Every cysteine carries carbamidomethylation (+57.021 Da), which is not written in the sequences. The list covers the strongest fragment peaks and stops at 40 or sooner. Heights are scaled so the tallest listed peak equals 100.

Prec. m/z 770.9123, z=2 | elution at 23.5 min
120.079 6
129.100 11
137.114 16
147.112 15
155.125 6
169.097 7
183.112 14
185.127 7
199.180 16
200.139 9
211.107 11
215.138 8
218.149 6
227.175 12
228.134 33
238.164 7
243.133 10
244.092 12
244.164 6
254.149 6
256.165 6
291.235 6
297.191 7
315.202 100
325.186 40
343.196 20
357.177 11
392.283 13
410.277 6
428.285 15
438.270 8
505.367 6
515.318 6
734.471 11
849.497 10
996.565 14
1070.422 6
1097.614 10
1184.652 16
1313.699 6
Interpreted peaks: y1+ (155.13), y2+ (291.24), y3+ (392.28), y4+ (505.37), y6+ (734.47), y7+ (849.50), y8+ (996.57), y9+ (1097.61), y10+ (1184.65), y11+ (1313.70), b2+ (228.13), b3+ (357.18), y1-H2O+ (137.11), b2-NH3+ (211.11), a2+ (200.14), internal-TQI-H2O (325.19), internal-TQI (343.20), immonium F (120.08)
Best match: LNESTFDTQITK(+8)K(+8)
Match confidence: 0.99
PTMs: a heavy SILAC label on K12 and a heavy SILAC label on K13 | Chemical formula: C54[13C]12H109N13[15N]4O24 | Error: -1.0 ppm | Bonds covered: 10 of 12 | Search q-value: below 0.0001 | Source protein: DNA-dependent protein kinase catalytic subunit (PRKDC, P78527) | Protein's organism: Homo sapiens

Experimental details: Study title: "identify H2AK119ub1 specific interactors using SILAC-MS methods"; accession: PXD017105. The specimen is from Homo sapiens. Sample conditions: strain: HEK293T; material: nuclear extract pull-down; extract: mononucleosome pull-down, in-gel digest; bait: H2AK119ub1 mononucleosome and unmodified H2A mononucleosome mixed. Enzyme: trypsin. Which instrument and fragmentation? Q Exactive and HCD.